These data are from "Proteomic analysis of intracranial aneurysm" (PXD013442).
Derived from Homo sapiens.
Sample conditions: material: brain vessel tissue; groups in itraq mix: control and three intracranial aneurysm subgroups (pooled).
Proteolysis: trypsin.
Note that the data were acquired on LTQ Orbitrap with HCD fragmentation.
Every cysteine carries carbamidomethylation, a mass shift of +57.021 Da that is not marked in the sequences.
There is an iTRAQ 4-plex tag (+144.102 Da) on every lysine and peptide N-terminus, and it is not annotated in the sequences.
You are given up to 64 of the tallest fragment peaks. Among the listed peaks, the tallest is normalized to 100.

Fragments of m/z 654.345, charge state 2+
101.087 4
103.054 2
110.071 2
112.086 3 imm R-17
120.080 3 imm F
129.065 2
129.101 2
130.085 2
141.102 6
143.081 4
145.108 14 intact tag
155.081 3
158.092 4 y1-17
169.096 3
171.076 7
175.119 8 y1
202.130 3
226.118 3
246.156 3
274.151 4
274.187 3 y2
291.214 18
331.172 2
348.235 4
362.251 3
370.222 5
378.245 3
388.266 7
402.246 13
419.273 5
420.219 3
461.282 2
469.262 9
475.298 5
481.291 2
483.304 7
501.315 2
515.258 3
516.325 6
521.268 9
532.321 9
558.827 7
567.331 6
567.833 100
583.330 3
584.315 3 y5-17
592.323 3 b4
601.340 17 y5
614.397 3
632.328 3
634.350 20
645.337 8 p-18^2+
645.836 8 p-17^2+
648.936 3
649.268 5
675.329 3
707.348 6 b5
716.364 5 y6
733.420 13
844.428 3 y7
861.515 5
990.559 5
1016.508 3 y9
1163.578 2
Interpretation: FTAQDQQAVR (almost certain)
Mods: only the fixed ones
Monoisotopic mass: 1306.6751 Da
Backbone bonds with an ion: 6 of 9
Protein match: GTPase IMAP family member 1 (GIMAP1, Q8WWP7)
Location: 124-133
Taxon: Homo sapiens
Neutral mass: 1306.675 Da